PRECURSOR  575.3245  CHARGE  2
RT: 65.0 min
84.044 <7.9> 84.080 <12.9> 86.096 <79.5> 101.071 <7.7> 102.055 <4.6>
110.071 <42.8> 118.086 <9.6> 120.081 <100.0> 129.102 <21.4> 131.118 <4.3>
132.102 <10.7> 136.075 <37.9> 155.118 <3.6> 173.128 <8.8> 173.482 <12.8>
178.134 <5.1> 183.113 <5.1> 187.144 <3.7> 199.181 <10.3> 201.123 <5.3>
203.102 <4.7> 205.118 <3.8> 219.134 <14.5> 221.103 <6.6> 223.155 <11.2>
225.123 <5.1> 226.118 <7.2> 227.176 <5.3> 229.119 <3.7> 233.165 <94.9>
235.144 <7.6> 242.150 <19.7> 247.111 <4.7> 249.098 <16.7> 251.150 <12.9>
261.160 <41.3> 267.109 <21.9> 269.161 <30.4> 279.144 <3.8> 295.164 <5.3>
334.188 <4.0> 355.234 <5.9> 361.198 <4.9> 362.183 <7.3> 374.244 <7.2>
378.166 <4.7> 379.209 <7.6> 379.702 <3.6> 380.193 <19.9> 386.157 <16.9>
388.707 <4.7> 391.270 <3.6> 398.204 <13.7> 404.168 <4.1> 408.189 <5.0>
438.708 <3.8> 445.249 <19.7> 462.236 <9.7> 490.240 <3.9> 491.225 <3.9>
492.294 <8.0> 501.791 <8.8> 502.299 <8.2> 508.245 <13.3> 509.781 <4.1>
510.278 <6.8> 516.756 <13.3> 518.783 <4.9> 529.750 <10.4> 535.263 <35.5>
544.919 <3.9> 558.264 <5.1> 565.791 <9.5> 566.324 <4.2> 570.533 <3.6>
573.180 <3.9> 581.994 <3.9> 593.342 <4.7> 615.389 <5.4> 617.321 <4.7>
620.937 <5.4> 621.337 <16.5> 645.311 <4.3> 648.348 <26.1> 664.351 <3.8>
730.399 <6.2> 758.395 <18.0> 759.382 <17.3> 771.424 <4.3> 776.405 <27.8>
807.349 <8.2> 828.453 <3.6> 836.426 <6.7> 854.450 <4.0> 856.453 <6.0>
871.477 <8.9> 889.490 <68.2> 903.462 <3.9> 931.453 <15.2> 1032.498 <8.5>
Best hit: FLLQIHEHI 99%
PTMs: none; Elemental formula: C55H84N14O13; Calculated mass: 1148.6342 Da; Precursor mass error: +0.2 ppm; Share of listed intensity explained: 66%; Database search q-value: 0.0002; Protein match: Phosphatidylinositol-3,5-bisphosphate 3-phosphatase MTMR6 (MTMR6, Q9Y217); Position in protein: 421-429; Organism: Homo sapiens; Order not shown by the fragments: none
Labelled peaks:
ion	m/z
F immonium	120.081
a2	233.165
L/I immonium	86.096
y7	889.490
H immonium	110.071
b2	261.160
y4	535.263
y2	269.161
y6	776.405
y5	648.348
int HE	267.109
y3-H2O	380.193
y7++	445.249
int LQ	242.150
y6-H2O	758.395
y6-NH3	759.382
int HEH-H2O	386.157
int HE-H2O	249.098
y3	398.204
y2-H2O	251.150
y1	132.102
int LL-CO	199.181
y7-H2O	871.477
y8++	501.791
b4	502.299
int LQIH	492.294
E-H2O immonium	84.044
Q immonium	101.071
int QIH	379.209
b3	374.244
int LLQ	355.234
b5	615.389
int LL	227.176
y6++	388.707
E immonium	102.055
precursor-H2O++	566.324
int HEH	404.168
b8++	509.781
y6-H2O++	379.702

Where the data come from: Sampled organism(s): Homo sapiens. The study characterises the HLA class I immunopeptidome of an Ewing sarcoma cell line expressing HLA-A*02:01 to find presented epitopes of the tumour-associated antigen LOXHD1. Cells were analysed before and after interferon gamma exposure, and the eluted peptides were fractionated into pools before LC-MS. Sample conditions: run type: fraction series; strain: SK-N-MC expressing HLA-A*02:01; material: cells; health: Ewing sarcoma; treatment: interferon gamma; dose: 100 IU/mL; time: 24 h; extract: HLA class I peptides (bb7.2 immunoprecipitation); fraction: 6. Protease digestion: not performed. The instrument in this experiment was Orbitrap Fusion; ions were fragmented by HCD.